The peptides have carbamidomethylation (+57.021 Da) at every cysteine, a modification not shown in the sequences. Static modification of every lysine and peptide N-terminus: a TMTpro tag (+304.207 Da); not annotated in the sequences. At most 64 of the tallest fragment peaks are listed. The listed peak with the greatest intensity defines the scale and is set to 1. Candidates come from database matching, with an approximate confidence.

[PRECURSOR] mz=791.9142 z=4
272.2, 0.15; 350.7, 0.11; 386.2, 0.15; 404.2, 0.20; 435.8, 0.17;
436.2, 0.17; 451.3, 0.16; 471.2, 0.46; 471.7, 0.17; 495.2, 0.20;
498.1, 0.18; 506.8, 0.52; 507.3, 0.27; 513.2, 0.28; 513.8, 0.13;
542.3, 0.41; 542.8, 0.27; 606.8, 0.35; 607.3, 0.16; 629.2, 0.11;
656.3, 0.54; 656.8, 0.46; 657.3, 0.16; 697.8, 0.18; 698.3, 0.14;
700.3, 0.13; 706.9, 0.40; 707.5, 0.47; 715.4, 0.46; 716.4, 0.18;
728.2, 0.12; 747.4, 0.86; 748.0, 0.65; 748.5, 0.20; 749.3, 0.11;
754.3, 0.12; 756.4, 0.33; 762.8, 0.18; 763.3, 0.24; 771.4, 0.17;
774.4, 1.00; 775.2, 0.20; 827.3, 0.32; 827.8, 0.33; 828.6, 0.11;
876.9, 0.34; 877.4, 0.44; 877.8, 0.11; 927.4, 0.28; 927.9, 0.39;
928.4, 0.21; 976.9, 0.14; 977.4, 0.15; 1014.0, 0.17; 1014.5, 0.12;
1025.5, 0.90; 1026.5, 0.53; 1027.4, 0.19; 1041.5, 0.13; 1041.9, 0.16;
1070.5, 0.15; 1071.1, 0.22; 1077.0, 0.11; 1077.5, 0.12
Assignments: 272.2 y2 | 404.2 b1 | 513.2 y10^2+ | 698.3 y6-NH3 | 700.3 b5 | 715.4 y6 | 716.4 y6 isotope | 763.3 y15^2+ | 771.4 b6 | 827.8 y16^2+ | 877.4 y17^2+ | 927.9 y18^2+ | 977.4 y19^2+ | 1014.0 b19^2+ | 1025.5 y10 | 1026.5 y10 isotope | 1041.9 y20^2+ | 1070.5 b20^2+ | 1077.5 y21^2+
Candidate sequences:
* VPAAGAVAAAEVTVEDAEALPAAAGEQEPR, probability 0.90
Theoretical neutral mass: 3163.6322 Da
Share of listed intensity explained: 30%
Cleavages seen: 14 of 29
Taxon: Homo sapiens

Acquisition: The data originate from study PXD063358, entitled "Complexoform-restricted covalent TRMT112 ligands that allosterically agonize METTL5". Taxonomy: Homo sapiens. Experimental condition: strain: Ramos; material: cells; extract: streptavidin enrichment of probe-labelled proteins (protein-directed ABPP); method: TMT multiplex, MS3, Orbitrap; multiplexed conditions: DMSO or competitors FWG-1A, FWG-1B, FWG-2A, FWG-2B (50 µM, 3 h) followed by alkyne probes FWG-3A, FWG-3B, FWG-4A, FWG-4B (10 µM, 1 h); fraction: 04. Protease for the digest: trypsin. The technique used to fragment the peptides was CID. The fragment scans are low resolution (about ±0.5 m/z).